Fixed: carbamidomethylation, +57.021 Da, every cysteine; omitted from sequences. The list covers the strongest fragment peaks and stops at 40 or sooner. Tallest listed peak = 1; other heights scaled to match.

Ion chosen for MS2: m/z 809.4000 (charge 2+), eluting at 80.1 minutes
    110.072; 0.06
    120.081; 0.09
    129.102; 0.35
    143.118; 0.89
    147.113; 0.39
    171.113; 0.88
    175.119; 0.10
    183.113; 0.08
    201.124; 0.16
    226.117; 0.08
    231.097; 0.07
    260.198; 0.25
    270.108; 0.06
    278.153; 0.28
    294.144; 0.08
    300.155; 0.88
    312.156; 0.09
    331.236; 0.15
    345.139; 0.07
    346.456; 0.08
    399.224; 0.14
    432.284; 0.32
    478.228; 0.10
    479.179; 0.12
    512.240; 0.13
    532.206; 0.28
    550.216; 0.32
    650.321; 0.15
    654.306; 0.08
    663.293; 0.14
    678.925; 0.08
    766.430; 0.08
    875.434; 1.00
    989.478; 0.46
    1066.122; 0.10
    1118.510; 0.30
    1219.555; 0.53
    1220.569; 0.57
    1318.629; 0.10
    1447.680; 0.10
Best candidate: AVEVTENPQTAAEMK [fairly confident]
Formula: C67H112N18O26S
Calculated mass: 1616.7716 Da
Precursor mass error: +8.6 ppm
Taxon: Homo sapiens
Order taken from the database: A1-V2, P8-Q9, T10-A11, A12-E13
Matched peaks: 875.434 y8; 143.118 a2; 171.113 b2; 300.155 b3; 1220.569 y11 13C; 1219.555 y11; 989.478 y9; 147.113 y1; 129.102 y1-H2O; 1118.510 y10; 278.153 y2; 201.124 int VT; 650.321 y6; 399.224 b4; 1447.680 y13; 1318.629 y12; 478.228 y4; 226.117 int PQ; 183.113 int VT-H2O; 231.097 int TE; 345.139 int TEN

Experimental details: Sample: Homo sapiens. Sample details: strain: HEK293T; material: cells; method: Q Exactive, data-dependent MS/MS. The proteins underwent trypsin digestion. Fragmented by HCD.